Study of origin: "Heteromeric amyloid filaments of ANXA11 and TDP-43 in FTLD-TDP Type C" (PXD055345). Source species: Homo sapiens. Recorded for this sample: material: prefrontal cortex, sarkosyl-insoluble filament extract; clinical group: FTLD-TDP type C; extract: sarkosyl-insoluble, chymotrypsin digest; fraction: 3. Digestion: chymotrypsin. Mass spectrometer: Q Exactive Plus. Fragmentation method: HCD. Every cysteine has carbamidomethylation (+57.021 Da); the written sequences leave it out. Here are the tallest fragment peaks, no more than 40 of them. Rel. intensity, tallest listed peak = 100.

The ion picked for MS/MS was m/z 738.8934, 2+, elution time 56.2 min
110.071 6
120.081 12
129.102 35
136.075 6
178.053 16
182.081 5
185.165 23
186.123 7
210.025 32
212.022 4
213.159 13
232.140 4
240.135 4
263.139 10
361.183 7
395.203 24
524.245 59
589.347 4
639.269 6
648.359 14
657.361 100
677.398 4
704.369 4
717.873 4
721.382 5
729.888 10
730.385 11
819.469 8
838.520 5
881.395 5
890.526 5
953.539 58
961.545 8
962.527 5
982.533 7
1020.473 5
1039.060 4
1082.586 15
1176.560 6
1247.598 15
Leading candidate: VIAGVRLEDEGRY
Match confidence: firm, 99%
Next best: none found
Mods: none | Error: -0.7 ppm | Backbone bonds with an ion: 6 of 12 | Protein's organism: Homo sapiens
Fragment ions: 524.245 = y4, 953.539 = b9, 395.203 = y3, 185.165 = a2, 1082.586 = b10, 1247.598 = y11-17, 648.359 = b12^2, 213.159 = b2, 730.385 = parent-17^2, 729.888 = parent-18^2, 639.269 = y5, 1176.560 = y10-17, 136.075 = Imm-Y, 881.395 = y7, 182.081 = y1, 838.520 = b8, 1020.473 = y8-17